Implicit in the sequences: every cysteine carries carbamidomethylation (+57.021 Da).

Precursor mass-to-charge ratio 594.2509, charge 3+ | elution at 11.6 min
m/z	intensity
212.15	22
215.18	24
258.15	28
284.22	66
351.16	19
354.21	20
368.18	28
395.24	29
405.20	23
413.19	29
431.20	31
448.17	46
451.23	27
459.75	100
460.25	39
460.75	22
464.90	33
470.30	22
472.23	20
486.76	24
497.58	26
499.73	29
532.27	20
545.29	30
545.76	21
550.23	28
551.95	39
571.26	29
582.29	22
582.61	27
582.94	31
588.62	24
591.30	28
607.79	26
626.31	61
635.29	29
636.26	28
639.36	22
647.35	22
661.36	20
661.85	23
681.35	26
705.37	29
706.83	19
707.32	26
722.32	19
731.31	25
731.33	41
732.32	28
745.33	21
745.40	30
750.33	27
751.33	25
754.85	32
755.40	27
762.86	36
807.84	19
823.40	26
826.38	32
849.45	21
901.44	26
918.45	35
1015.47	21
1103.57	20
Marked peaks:
ion	m/z
y2 +HK	284.22
y3 +E	413.19
y5 +YM	707.32
y7 +PN	918.45
y7^2	459.75
y9^2 +MN	582.61
y13^3	551.95
b2 +QE	258.15
y3-H2O	395.24
b6-H2O	731.33
b3-NH3 or y5^2	354.21
prec-H2O^3	588.62
Ranking:
* QEICSMNPNYMEHK: near certain
Modified residues: only the fixed ones
Molecular formula: C73H113N21O25S3
Precursor mass error: -3.9 ppm
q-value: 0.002
Source protein: Serine/threonine-protein kinase RIM11/MSD1 (RIM11, P38615)
Protein positions: 262-275
Protein's organism: Saccharomyces cerevisiae
Order not fixed by the main ion series: I3-S5, M6-N7, P8-N9, Y10-M11, H13-K14

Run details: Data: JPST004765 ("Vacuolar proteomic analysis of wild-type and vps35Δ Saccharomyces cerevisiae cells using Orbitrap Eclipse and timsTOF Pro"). Species sampled: Saccharomyces cerevisiae. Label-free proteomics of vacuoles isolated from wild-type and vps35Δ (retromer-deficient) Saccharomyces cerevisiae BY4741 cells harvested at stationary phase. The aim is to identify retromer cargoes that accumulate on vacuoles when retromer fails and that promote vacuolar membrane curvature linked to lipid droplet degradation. Enzymatic digestion was performed using trypsin. Expect fragment mass errors of up to 0.5 m/z.